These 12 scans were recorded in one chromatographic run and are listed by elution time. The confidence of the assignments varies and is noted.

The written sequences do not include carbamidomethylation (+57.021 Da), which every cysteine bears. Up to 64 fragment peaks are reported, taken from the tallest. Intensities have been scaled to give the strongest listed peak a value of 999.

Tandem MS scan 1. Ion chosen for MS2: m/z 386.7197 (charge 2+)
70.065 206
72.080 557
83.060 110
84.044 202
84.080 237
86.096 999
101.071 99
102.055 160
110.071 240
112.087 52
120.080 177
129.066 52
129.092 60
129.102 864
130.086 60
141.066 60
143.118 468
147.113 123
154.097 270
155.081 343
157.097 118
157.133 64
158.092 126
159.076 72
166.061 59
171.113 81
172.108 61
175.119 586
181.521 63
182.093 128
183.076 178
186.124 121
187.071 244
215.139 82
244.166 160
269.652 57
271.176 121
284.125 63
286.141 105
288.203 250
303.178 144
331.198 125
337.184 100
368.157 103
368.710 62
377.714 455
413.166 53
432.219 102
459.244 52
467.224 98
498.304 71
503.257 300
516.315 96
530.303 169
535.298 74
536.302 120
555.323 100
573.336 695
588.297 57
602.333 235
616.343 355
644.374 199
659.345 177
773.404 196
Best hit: QAGEVLR (90%)
PTMs: none
Bonds covered: 5 of 6
Order taken from the database: E4-V5
Assigned peaks:
72.080 → Imm-V
84.044 → Imm-E-18
86.096 → Imm-L/I
101.071 → a1
102.055 → Imm-E
112.087 → Imm-R-17
129.066 → int(AG)
158.092 → y1-17
159.076 → int(GE-28)
172.108 → a2
175.119 → y1
182.093 → b2-18
183.076 → b2-17
187.071 → int(GE)
271.176 → y2-17
286.141 → int(GEV)
288.203 → y2
368.157 → b4-18
377.714 → precursor-18^2
467.224 → b5-18
498.304 → y4-18
516.315 → y4
555.323 → y5-18
573.336 → y5
644.374 → y6

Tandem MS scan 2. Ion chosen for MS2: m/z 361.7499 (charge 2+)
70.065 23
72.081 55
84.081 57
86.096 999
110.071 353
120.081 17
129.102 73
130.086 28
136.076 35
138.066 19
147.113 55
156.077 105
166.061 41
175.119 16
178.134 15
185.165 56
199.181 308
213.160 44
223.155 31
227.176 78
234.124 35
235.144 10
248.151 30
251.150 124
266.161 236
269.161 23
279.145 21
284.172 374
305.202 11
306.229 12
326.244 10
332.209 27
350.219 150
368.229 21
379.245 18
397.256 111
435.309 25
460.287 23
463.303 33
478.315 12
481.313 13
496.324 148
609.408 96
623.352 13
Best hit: unknown

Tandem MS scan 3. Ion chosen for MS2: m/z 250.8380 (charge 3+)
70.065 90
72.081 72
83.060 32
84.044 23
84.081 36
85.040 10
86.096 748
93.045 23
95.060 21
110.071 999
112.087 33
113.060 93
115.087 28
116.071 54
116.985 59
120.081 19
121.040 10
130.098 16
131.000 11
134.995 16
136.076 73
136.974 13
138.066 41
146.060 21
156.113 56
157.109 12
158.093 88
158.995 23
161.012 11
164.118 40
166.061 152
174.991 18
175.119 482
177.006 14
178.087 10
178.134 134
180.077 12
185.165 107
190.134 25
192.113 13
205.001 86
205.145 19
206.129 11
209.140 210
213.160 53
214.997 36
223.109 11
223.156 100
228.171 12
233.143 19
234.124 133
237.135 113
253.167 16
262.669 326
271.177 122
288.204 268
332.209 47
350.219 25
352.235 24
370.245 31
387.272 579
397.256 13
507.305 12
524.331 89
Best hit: no reliable match

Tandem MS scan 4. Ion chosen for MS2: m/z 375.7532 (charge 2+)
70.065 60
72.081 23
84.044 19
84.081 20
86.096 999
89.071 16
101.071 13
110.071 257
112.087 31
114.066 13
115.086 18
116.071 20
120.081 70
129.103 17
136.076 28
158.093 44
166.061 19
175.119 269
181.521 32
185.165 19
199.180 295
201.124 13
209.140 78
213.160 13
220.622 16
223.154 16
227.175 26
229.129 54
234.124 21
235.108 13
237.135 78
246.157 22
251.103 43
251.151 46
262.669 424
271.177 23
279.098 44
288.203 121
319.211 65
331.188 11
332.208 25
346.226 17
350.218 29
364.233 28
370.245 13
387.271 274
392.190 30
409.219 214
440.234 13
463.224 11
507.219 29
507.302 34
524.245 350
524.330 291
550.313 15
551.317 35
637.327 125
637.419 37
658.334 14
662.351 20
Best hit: no peptide assigned

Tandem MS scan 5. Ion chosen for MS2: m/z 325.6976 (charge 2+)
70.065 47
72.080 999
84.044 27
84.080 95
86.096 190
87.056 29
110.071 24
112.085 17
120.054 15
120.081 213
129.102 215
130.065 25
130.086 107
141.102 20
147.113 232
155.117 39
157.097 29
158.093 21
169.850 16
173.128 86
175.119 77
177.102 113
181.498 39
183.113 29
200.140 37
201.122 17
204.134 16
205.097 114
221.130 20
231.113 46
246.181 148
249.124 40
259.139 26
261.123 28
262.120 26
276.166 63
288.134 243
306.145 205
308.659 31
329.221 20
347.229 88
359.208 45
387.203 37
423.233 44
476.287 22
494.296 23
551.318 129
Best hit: no reliable match

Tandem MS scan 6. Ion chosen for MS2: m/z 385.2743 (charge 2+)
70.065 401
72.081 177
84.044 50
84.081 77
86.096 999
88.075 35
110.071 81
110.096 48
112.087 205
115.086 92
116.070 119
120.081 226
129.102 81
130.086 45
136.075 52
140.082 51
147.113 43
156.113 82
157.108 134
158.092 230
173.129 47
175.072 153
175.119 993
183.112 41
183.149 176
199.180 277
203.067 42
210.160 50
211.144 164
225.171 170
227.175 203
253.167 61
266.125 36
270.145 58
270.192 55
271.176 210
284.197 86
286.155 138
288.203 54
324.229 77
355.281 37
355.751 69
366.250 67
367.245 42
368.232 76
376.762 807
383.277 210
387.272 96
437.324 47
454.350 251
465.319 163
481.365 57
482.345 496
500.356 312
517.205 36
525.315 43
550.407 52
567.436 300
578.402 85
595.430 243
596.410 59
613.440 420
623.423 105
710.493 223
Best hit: unidentified

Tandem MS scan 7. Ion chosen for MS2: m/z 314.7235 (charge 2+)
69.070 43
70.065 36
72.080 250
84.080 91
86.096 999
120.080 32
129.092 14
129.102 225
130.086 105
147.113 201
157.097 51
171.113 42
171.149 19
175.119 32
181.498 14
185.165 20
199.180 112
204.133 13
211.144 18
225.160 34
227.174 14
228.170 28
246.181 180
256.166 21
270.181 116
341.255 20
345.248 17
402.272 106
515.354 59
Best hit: no peptide assigned

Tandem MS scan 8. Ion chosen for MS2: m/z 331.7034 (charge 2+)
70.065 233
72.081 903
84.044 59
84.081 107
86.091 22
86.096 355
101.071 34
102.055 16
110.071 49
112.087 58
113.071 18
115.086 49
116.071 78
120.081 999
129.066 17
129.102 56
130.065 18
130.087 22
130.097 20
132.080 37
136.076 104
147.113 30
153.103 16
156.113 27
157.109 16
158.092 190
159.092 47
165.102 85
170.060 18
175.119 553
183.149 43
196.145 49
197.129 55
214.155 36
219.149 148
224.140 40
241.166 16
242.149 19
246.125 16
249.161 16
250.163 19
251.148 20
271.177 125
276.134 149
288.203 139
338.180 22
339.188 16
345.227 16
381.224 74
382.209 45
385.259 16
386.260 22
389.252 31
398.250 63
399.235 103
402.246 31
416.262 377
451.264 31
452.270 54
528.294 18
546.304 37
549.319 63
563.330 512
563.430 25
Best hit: not identified

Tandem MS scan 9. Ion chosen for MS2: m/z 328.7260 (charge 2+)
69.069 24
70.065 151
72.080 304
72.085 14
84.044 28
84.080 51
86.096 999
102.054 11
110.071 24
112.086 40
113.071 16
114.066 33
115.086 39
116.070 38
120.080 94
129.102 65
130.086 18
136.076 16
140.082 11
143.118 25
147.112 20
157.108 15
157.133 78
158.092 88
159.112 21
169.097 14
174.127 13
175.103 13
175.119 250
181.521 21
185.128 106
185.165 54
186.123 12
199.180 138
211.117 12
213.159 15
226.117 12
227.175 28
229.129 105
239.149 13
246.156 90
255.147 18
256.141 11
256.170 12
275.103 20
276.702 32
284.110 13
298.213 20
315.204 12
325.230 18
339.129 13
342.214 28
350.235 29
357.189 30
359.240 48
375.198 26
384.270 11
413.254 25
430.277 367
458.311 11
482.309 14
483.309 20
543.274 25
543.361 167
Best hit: unknown

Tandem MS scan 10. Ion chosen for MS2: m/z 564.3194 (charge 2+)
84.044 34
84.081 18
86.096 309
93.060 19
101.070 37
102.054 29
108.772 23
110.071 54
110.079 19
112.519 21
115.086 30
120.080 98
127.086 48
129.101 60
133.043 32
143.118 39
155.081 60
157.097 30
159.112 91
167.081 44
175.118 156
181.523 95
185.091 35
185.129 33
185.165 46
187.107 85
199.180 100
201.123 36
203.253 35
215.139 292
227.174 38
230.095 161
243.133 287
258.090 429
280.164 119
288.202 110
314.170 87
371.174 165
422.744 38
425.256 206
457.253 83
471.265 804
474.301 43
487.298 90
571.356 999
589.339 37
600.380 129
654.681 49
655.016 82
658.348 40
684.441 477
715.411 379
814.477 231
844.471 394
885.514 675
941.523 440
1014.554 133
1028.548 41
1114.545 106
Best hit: not identified
Seems to contain ions of: LEAVDIQAIR/2 at m/z 564.32, with y1 175.118, b2 243.133, y2 288.202, b3 314.170, y4 487.298, y5 600.380, y6 715.411, y7 814.477, y8 885.514, y9 1014.554

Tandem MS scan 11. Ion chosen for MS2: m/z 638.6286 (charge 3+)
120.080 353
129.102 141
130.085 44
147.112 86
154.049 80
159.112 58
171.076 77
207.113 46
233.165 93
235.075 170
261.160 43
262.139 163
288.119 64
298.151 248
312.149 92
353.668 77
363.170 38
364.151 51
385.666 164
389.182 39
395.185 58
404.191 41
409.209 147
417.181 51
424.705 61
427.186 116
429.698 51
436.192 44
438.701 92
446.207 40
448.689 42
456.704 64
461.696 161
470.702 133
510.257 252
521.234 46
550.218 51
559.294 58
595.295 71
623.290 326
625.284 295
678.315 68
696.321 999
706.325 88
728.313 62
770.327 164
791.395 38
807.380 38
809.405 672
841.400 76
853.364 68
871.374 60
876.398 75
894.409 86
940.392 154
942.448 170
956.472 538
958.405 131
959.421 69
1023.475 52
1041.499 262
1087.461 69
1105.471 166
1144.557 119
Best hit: none found

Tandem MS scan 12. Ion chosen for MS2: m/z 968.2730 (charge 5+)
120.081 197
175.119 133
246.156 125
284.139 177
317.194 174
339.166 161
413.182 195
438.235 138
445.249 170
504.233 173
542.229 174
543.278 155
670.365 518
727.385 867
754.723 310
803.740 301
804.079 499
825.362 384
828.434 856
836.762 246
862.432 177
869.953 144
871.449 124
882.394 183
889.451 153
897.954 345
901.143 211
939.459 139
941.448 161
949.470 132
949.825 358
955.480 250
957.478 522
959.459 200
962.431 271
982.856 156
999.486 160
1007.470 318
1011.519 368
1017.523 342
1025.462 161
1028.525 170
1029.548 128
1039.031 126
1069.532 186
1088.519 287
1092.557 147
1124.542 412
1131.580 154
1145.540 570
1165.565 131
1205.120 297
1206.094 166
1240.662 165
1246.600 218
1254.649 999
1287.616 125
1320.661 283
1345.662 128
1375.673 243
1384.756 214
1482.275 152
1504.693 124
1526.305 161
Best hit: no peptide assigned

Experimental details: Sample origin: Toxoplasma gondii ME49. Sample details: strain: ME49; extract: in-gel tryptic digest. The peptides come from proteins digested with trypsin. Instrument = Orbitrap Eclipse.